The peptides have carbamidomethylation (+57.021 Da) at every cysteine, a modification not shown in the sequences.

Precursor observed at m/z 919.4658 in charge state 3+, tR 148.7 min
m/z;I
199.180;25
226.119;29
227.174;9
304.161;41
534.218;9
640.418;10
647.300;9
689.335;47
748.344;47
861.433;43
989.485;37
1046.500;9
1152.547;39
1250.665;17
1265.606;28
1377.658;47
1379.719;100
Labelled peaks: 199.180: a2, 226.119: int. PQ, 227.174: b2, 304.161: y2, 534.218: y4, 640.418: b6, 647.300: y5, 689.335: y11^2, 748.344: y6, 861.433: y7, 989.485: y8, 1152.547: y9, 1250.665: b12, 1265.606: y22^2, 1377.658: y11, 1379.719: b13
Proposed sequence: ILSAVRPNGLNDEPQYQLTIDDER 90%
Modifications: none
Formula: C118H190N34O42
Calculated monoisotopic mass: 2755.3777 Da
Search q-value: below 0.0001
Source protein: Probable efflux pump membrane transporter TtgB (ttgB, Q88N31)
Location: 710-733
Precursor neutral mass: 2755.376 Da

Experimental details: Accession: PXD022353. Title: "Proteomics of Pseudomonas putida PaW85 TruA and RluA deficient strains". The origin of the sample is Pseudomonas putida KT2440. Experimental condition: strain: PaW85 (KT2440 isogenic); material: whole cells; genotype: wild type; medium: M9 glucose + casamino acids; time: mid-log phase. The proteins underwent trypsin digestion. Measurements were performed with LTQ Orbitrap XL as the instrument.